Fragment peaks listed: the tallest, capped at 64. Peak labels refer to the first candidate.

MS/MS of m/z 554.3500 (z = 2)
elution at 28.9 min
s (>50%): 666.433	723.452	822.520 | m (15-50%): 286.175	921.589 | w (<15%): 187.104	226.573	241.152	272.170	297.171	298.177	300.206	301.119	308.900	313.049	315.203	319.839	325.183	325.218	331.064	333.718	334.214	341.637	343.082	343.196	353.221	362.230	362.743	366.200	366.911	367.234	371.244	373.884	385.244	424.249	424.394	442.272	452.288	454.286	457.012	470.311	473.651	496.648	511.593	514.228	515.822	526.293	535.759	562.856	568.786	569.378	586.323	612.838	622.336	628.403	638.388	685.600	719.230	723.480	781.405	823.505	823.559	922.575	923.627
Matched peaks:
y2 +PR	272.170
y3 +V	371.244
y4 +V	470.311
y5 +V	569.378
y6 +P	666.433
y6++	333.718
y7 +G	723.452
y7++	362.230
y8 +V	822.520
y9 +V	921.589
b2 +SV	187.104
b3 +V	286.175
b4 +V	385.244
b5 +G	442.272
b7 +PV	638.388
b4-H2O	367.234
b5-H2O	424.249
int(VVGP)	353.221
Rank 1: SVVVGPVVVPR (0.99)
Mods: none; Theoretical neutral mass: 1106.6812 Da; Bond coverage: 8 of 10; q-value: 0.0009; Species: Mus musculus

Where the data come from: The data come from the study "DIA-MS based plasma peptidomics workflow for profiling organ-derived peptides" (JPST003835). The sample material stems from Mus musculus. Experimental condition: material: plasma; extract: endogenous peptide extract. Peptides analyzed as is, no protease digest. Acquisition was done on timsTOF HT.